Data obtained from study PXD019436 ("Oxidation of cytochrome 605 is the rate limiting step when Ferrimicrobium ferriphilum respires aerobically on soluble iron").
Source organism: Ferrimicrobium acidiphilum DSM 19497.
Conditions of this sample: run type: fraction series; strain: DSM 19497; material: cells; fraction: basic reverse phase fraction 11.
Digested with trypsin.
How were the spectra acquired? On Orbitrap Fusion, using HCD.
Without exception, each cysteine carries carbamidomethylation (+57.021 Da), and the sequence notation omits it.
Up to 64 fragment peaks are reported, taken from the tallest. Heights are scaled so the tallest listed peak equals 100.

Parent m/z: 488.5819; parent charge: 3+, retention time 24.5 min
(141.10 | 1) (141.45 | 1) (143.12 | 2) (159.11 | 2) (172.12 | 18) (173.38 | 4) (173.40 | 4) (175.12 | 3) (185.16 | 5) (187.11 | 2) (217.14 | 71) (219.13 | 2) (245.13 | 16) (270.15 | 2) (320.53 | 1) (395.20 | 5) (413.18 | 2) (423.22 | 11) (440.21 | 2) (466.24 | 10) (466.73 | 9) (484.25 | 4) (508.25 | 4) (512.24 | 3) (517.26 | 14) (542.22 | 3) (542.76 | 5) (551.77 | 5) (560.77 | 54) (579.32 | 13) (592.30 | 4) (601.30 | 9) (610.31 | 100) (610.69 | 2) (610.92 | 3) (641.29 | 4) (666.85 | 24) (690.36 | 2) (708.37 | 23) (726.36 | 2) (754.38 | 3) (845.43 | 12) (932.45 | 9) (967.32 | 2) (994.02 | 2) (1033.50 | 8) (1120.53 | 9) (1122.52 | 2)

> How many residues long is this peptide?
The peptide has 13 residues.

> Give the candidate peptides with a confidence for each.
* MIVSTSHELAGYR (confidence 0.99)

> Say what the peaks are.
175.12 = y_1, 395.20 = y_3, 466.24 = y_4, 579.32 = y_5, 708.37 = y_6, 845.43 = y_7, 423.22 = y_7^2, 932.45 = y_8, 466.73 = y_8^2, 1033.50 = y_9, 517.26 = y_9^2, 1120.53 = y_10, 560.77 = y_10^2, 610.31 = y_11^2, 666.85 = y_12^2, 245.13 = b_2, 690.36 = y_6-H2O, 508.25 = y_9-H2O^2, 551.77 = y_10-H2O^2, 601.30 = b_6-H2O, 217.14 = a_2, 159.11 = int. VS-CO, 187.11 = int. VS, 413.18 = int. STSH